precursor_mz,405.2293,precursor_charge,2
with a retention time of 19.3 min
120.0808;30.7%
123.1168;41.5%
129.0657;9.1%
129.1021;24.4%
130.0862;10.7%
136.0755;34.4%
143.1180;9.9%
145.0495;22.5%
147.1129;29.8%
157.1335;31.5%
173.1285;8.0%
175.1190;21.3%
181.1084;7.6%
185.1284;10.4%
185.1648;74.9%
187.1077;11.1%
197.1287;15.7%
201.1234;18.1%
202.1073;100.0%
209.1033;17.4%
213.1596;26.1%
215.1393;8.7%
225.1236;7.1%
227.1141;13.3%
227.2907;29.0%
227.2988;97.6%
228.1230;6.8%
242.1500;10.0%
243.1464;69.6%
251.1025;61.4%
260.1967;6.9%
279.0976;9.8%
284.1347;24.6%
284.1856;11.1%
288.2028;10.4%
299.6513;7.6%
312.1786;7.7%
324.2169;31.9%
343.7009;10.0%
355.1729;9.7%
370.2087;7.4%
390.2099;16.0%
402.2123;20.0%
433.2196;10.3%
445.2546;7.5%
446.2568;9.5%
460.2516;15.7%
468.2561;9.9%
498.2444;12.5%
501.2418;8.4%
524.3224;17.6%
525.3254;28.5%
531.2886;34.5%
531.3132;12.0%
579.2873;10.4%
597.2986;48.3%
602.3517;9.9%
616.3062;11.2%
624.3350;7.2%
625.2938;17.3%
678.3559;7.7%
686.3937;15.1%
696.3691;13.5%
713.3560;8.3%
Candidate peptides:
#1 LVELAHQ	favoured
Peak assignments:
y2+ 284.13
y3+ 355.17
y4+ 468.26
y5+ 597.30
y6+ 696.37
b2+ 213.16
y1-H2O+ 129.07
y5-H2O+ 579.29
y6-H2O+ 678.36
a2+ 185.16

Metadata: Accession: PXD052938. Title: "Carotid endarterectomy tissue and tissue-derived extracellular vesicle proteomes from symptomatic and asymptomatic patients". The sample analysed here came from Homo sapiens. Proteins were subjected to digestion with trypsin. Measured on Orbitrap Exploris 480 (HCD).